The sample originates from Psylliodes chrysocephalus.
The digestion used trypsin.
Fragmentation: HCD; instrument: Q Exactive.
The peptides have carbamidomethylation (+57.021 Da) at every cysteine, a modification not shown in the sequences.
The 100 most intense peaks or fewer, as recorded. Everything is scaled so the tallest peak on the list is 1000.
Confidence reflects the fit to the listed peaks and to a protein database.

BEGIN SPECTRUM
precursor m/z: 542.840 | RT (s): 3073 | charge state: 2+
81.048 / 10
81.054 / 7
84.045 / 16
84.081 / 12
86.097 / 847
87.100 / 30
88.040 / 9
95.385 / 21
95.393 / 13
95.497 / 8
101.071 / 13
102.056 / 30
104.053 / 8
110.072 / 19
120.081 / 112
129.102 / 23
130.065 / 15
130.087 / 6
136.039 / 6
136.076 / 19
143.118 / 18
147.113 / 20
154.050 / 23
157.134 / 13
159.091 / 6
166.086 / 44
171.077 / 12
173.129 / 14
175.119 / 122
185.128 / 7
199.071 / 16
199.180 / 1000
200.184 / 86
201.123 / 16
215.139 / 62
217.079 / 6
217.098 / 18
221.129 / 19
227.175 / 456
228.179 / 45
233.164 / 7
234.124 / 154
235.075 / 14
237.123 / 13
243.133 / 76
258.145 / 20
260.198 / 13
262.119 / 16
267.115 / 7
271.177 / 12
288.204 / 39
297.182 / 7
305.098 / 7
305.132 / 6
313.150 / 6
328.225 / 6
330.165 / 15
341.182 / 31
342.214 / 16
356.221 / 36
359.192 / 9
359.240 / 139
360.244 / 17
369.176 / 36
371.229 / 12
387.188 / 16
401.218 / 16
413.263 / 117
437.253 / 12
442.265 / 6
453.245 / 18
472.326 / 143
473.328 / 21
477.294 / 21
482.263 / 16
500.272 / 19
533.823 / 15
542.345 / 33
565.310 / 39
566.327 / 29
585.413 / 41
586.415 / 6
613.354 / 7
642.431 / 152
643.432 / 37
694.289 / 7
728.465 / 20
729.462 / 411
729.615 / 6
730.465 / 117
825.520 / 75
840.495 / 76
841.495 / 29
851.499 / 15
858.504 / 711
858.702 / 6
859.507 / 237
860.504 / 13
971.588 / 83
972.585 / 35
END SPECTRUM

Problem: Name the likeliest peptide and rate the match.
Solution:
1. LLESGLIAIR (confident)

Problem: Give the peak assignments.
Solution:
m/z 175.119: y1 +R
m/z 288.204: y2 +I
m/z 359.240: y3 +A
m/z 472.326: y4 +I
m/z 585.413: y5 +L
m/z 642.431: y6 +G
m/z 729.462: y7 +S
m/z 858.504: y8 +E
m/z 971.588: y9 +L
m/z 227.175: b2 +LL
m/z 356.221: b3 +E
m/z 500.272: b5 +SG
m/z 613.354: b6 +L
m/z 271.177: y2-NH3
m/z 342.214: y3-NH3
m/z 840.495: y8-H2O
m/z 477.294: y9-H2O^2+
m/z 482.263: b5-H2O
m/z 199.180: a2
m/z 328.225: a3
m/z 157.134: IA-CO internal
m/z 185.128: IA internal
m/z 215.139: LE-CO internal
m/z 243.133: LE internal
m/z 258.145: SGL internal
m/z 330.165: LES internal
m/z 371.229: SGLI internal
m/z 387.188: LESG internal
m/z 84.045: E-H2O immonium
m/z 86.097: L/I immonium
m/z 102.056: E immonium
m/z 87.100: L/I immonium isotope
m/z 200.184: a2 isotope
m/z 228.179: b2 isotope
m/z 360.244: y3 isotope
m/z 473.328: y4 isotope
m/z 586.415: y5 isotope
m/z 643.432: y6 isotope
m/z 730.465: y7 isotope
m/z 841.495: y8-H2O isotope
m/z 859.507: y8 isotope
m/z 860.504: y8 2nd isotope
m/z 972.585: y9 isotope

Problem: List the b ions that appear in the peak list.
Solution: b2, b3, b5 and b6.

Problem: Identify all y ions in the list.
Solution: y1, y2, y3, y4, y5, y6, y7, y8 and y9.

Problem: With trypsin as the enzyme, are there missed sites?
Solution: Missed cleavages: none.